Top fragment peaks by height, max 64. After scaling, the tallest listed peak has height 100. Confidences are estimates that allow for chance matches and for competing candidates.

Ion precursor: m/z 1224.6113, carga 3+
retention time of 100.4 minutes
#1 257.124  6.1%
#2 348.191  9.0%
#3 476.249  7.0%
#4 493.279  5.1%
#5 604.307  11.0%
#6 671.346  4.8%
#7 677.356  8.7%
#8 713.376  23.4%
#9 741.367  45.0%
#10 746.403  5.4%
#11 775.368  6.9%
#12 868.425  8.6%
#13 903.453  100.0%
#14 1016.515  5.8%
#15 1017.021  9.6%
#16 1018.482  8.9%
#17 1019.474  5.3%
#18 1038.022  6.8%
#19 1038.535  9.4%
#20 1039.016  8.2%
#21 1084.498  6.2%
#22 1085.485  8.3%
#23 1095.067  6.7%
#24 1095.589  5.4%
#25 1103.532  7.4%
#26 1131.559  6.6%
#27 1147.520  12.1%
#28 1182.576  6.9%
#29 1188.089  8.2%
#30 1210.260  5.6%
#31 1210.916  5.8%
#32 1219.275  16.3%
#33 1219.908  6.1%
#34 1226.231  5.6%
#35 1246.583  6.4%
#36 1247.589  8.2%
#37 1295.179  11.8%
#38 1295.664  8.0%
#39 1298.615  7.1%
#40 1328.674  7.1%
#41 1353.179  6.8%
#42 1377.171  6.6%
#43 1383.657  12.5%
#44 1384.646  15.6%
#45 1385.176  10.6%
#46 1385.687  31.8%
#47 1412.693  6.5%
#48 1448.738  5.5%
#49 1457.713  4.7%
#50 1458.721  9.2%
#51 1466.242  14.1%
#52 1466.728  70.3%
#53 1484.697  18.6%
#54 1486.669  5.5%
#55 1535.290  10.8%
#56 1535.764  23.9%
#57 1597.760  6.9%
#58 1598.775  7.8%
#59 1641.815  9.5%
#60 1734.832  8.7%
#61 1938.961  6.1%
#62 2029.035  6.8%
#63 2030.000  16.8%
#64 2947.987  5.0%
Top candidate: AYLQQHPMDTLITQPTVHITHVEDPESGRETK 99%
Monoisotopic mass: 3670.8050 Da
Bonds covered: 16 of 31
Fragment annotation: 677.356 [y6], 903.453 [y8 +PE], 1018.482 [y9 +D], 1147.520 [y10 +E], 1246.583 [y11 +V], 1383.657 [y12 +H], 1484.697 [y13 +T], 1597.760 [y14 +I], 1734.832 [y15 +H], 1016.515 [y18^2 +PTV], 1466.242 [y26^2], 1598.775 [y28^2 +QH], 348.191 [b3 +AYL], 476.249 [b4 +Q], 604.307 [b5 +Q], 741.367 [b6 +H], 1084.498 [b9 +PMD], 1298.615 [b11 +TL], 1038.022 [b18^2], 1385.176 [b24^2], 1457.713 [y26-NH3^2], 713.376 [a6], 257.124 [internal-QQ], 671.346 [internal-PMDTLI], 1017.021 [y18^2 13C], 1247.589 [y11 13C], 1385.687 [b24^2 13C]

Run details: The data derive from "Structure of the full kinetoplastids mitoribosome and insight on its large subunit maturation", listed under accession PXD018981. The study covers Leishmania tarentolae and Trypanosoma cruzi cruzi. The digesting enzyme was trypsin. Acquired on Q Exactive.